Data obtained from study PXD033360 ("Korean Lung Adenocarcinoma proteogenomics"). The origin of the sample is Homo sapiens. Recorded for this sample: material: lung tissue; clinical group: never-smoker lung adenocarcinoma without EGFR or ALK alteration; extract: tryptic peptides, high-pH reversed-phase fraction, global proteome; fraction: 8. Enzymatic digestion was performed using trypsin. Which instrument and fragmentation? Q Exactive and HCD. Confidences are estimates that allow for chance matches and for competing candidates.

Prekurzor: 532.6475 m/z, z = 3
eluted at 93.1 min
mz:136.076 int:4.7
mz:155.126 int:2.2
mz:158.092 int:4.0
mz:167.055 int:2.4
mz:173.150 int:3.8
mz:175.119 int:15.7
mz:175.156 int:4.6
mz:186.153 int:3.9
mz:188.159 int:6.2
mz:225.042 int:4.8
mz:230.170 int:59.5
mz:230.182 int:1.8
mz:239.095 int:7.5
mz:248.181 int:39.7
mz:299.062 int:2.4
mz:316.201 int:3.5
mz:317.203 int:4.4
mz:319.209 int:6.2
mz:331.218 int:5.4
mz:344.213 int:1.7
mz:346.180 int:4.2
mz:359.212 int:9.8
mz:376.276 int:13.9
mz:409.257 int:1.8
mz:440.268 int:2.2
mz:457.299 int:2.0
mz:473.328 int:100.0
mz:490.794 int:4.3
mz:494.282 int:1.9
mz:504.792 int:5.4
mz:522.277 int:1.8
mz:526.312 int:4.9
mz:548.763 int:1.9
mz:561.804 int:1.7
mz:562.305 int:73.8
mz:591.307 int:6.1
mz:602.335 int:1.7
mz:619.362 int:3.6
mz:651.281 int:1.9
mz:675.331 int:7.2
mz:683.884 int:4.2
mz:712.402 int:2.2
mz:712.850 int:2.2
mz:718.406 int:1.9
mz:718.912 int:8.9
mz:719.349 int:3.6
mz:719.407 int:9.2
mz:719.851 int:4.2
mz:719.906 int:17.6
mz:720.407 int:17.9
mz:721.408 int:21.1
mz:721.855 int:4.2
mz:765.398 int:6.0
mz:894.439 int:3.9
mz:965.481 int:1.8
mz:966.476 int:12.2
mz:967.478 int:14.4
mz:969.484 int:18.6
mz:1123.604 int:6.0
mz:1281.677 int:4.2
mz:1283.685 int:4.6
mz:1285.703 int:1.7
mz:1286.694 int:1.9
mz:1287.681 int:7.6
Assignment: [TMT6plex]-EYK[TMT6plex]EDPK[TMT6plex]
Reliability: 99%
Could also be: none
Molecular formula: C64[13C]12H121N12[15N]3O21; Monoisotopic mass: 1594.9175 Da; Error: +2.0 ppm; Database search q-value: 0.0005
Matched peaks: 376.276 (y1+) | 473.328 (y2+) | 619.362 (y6++) | 359.212 (b1+) | 522.277 (b2+) | 440.268 (b3++) | 504.792 (b4++) | 1123.604 (b5+) | 562.305 (b5++) | 331.218 (a1+) | 494.282 (a2+) | 602.335 (K[TMT6plex]ED internal) | 765.398 (YK[TMT6plex]ED internal) | 136.076 (Y immonium) | 230.170 (whole tag)